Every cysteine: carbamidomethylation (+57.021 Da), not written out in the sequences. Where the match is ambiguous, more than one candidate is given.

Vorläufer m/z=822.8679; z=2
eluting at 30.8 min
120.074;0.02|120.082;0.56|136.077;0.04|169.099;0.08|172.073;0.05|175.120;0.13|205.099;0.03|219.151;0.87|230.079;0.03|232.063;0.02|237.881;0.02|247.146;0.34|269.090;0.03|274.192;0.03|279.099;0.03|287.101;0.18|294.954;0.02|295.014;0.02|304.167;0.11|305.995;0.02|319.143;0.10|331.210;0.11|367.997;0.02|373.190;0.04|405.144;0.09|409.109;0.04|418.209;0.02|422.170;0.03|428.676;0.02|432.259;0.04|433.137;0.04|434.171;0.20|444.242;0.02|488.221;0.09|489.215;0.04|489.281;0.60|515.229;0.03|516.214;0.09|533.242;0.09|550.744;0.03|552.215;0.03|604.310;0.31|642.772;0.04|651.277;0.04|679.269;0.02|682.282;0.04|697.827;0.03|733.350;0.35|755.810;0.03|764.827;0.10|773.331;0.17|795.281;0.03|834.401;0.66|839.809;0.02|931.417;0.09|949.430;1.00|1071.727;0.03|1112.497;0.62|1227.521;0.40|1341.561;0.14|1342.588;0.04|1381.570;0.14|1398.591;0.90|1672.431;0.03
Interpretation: VFGNDYDTEDGTGVR (confidence 99%)
PTMs: none
Molecular formula: C69H101N19O28
Precursor mass error: +9.1 ppm
Explained intensity: 89%
Bonds covered: 14 of 14
Stretches of unproven order: none
Matched peaks:
mz,ion
175.120,y1+
274.192,y2+
331.210,y3+
432.259,y4+
489.281,y5+
604.310,y6+
733.350,y7+
834.401,y8+
949.430,y9+
1112.497,y10+
1227.521,y11+
1341.561,y12+
1398.591,y13+
773.331,y14++
247.146,b2+
304.167,b3+
418.209,b4+
533.242,b5+
931.417,y9-H2O+
1381.570,y13-NH3+
764.827,y14-NH3++
515.229,b5-H2O+
516.214,b5-NH3+
679.269,b6-NH3+
219.151,a2+
172.073,internal-GN
205.099,internal-FG
230.079,internal-ND
279.099,internal-DY
287.101,internal-GND
319.143,internal-FGN
434.171,internal-FGND
120.082,Imm-F
136.077,Imm-Y

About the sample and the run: Material from Homo sapiens was analysed. Note that fragmentation was by HCD.